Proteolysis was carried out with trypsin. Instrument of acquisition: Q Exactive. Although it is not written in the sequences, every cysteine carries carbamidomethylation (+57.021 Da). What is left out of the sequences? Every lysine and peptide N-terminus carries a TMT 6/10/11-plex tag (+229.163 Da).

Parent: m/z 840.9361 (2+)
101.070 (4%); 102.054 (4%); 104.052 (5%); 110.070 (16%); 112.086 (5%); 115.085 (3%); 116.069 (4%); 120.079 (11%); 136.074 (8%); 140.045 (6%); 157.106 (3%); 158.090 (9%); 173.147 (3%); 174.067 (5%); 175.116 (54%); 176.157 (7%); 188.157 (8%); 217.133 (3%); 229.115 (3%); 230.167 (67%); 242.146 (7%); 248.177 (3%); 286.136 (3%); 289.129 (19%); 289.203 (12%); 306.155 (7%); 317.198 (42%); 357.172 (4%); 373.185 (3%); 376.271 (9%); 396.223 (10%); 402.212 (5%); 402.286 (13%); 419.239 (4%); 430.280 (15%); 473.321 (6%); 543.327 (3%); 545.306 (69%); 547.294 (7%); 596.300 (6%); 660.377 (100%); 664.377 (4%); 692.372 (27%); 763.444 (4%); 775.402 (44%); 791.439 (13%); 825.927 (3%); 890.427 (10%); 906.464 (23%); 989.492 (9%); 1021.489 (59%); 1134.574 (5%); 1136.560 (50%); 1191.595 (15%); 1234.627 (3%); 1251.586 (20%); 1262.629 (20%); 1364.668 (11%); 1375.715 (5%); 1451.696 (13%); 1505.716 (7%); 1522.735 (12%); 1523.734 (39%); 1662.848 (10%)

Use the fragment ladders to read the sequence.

The neutral mass of the precursor (m/z 840.9361, 2+) is 1679.858 Da.

Reading the y ions from the C-terminus, with water plus a proton (19.018) as the start:
y1 175.116: +156.098 = R
y2 306.155: +131.039 = M
y3 419.239: +113.084 = L/I
y ion 547.294: +128.055 = possibly Q, or A + G
y ion 660.377: +113.083 = L/I
y ion 775.402: +115.025 = D
y ion 890.427: +115.025 = D
y ion 989.492: +99.065 = V
y ion 1136.560: +147.068 = F
y ion 1251.586: +115.026 = D
y ion 1364.668: +113.082 = L/I
Interval from the last y ion to the full peptide (MH+): 316.20 = S with the terminal +229.16

We read the b series from the N-terminus, starting from a proton (1.007):
b1 317.198: +316.191 = S with the terminal +229.16
b2 430.280: +113.082 = L/I
b3 545.306: +115.026 = D
b4 692.372: +147.066 = F
b5 791.439: +99.067 = V
b6 906.464: +115.025 = D
b7 1021.489: +115.025 = D
b8 1134.574: +113.085 = L/I
b9 1191.595: +57.021 = G
b10 1262.629: +71.034 = A
b11 1375.715: +113.086 = L/I
From the last b ion to the whole peptide (MH+ - H2O): 287.14 = possibly M + R, or T + W

Record: peptide SIDFVDDLGAIMR, matched; mass 1679.876 Da, calculated. These steps cannot tell L from I.

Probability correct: 90%
Assignments: 175.116 [y1]; 306.155 [y2]; 419.239 [y3]; 547.294 [y5]; 660.377 [y6]; 775.402 [y7]; 890.427 [y8]; 989.492 [y9]; 1136.560 [y10]; 1251.586 [y11]; 1364.668 [y12]; 317.198 [b1]; 430.280 [b2]; 545.306 [b3]; 692.372 [b4]; 791.439 [b5]; 906.464 [b6]; 1021.489 [b7]; 1134.574 [b8]; 1191.595 [b9]; 1262.629 [b10]; 1375.715 [b11]; 157.106 [y1-H2O]; 158.090 [y1-NH3]; 289.129 [y2-NH3]; 402.212 [y3-NH3]; 289.203 [a1]; 402.286 [a2]; 664.377 [a4]; 763.444 [a5]; 1234.627 [a10]; 229.115 [int(ID)]; 242.146 [int(LGA)]; 286.136 [int(DLG)]; 357.172 [int(DLGA)]; 373.185 [int(GAIM)]; 104.052 [imm. M]; 112.086 [imm. R-NH3]; 120.079 [imm. F]; 230.167 [intact tag]